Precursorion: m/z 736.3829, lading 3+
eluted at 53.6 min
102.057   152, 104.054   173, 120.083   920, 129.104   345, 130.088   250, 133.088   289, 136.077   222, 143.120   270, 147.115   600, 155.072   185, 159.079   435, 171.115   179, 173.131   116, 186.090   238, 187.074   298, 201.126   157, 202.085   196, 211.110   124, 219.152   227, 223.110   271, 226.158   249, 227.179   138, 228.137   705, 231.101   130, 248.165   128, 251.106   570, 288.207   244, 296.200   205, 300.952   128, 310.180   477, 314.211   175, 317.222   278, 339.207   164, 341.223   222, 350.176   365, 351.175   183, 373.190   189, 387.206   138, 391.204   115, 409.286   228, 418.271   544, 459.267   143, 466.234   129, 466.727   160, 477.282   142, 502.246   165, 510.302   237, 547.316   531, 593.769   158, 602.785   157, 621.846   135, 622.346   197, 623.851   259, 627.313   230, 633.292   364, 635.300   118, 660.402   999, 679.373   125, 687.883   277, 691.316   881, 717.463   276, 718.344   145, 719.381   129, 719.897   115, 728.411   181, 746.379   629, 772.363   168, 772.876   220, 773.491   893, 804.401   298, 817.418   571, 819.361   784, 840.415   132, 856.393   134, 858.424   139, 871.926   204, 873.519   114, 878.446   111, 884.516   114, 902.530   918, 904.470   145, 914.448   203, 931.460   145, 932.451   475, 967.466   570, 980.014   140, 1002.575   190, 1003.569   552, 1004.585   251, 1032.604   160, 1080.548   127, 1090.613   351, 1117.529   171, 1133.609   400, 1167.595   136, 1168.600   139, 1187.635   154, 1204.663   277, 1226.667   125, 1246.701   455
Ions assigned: Imm-E 102.057, y1-H2O 129.104, y1-NH3 130.088, Imm-Y 136.077, y1 147.115, a2 159.079, b2 187.074, y4-NH3^2 201.126, y3 317.222, y4 418.271, b8^2 466.727, b9^2 502.246, y5 547.316, b11^2 602.785, internal PKYDE 633.292, y6 660.402, internal PKYDEL 746.379, y7 773.491, b7 819.361, y8-H2O 884.516, y8 902.530, b8 932.451, y10 1090.613, b10 1117.529, y11-NH3 1187.635, y11 1204.663
Ranking: {"DAPKYDELANSTEILETGIK": 0.99}
Calculated monoisotopic mass: 2206.1005 Da
Mass error: +11.9 ppm
Share of listed intensity explained: 37%
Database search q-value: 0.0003
Neutral mass: 2206.127 Da
Order not fixed by the main ion series: D1-A2, P3-E7, G18-I19

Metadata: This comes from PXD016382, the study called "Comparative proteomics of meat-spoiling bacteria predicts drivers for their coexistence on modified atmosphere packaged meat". The sample: material: bacterial cells; medium: meat simulation medium; time: exponential growth phase. Digestion protease: trypsin. Instrument = Q Exactive HF-X; fragmentation = HCD.